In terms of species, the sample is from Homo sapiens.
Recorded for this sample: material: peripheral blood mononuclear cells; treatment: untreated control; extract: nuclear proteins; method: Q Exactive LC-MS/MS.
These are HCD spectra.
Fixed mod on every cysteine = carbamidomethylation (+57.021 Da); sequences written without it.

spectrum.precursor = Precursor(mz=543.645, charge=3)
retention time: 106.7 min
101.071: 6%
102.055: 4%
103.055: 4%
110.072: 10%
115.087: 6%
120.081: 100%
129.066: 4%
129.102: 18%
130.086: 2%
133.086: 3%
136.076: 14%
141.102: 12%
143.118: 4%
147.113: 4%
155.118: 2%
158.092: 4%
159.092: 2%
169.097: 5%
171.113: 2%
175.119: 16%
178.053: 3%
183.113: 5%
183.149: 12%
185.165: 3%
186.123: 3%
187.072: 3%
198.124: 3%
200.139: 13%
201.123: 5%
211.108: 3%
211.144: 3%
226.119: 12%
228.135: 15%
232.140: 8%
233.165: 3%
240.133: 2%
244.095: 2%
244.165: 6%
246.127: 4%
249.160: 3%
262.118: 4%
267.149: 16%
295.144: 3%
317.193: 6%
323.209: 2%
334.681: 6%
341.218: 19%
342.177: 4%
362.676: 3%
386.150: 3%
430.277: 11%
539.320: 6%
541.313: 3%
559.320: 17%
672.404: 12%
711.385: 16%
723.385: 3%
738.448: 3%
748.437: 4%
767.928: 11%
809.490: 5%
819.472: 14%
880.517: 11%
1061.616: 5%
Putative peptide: FFNLNIAAAKPTPPK - 0.99
Modifications: none | Explained intensity: 39% | Cleavages seen: 8 of 14 | Protein's organism: Homo sapiens | Precursor neutral mass: 1627.913 Da | Stretches of unproven order: N3-I6, A9-K10, P11-T12
Explained peaks:
101.071: 6% unknown
102.055: 4% unknown
103.055: 4% unknown
110.072: 10% unknown
115.087: 6% unknown
120.081: 100% F immonium
129.066: 4% unknown
129.102: 18% y1-18
130.086: 2% y1-17
133.086: 3% unknown
136.076: 14% unknown
141.102: 12% unknown
143.118: 4% unknown
147.113: 4% y1
155.118: 2% unknown
158.092: 4% unknown
159.092: 2% unknown
169.097: 5% unknown
171.113: 2% y3(2+)
175.119: 16% unknown
178.053: 3% unknown
183.113: 5% unknown
183.149: 12% unknown
185.165: 3% unknown
186.123: 3% unknown
187.072: 3% unknown
198.124: 3% unknown
200.139: 13% unknown
201.123: 5% unknown
211.108: 3% unknown
211.144: 3% unknown
226.119: 12% unknown
228.135: 15% unknown
232.140: 8% unknown
233.165: 3% unknown
240.133: 2% unknown
244.095: 2% unknown
244.165: 6% y2
246.127: 4% unknown
249.160: 3% unknown
262.118: 4% unknown
267.149: 16% a2
295.144: 3% b2
317.193: 6% unknown
323.209: 2% y3-18
334.681: 6% unknown
341.218: 19% y3
342.177: 4% int. NLN
362.676: 3% unknown
386.150: 3% unknown
430.277: 11% unknown
539.320: 6% y5
541.313: 3% unknown
559.320: 17% unknown
672.404: 12% unknown
711.385: 16% unknown
723.385: 3% unknown
738.448: 3% y7
748.437: 4% unknown
767.928: 11% unknown
809.490: 5% y8
819.472: 14% unknown
880.517: 11% y9
1061.616: 5% unknown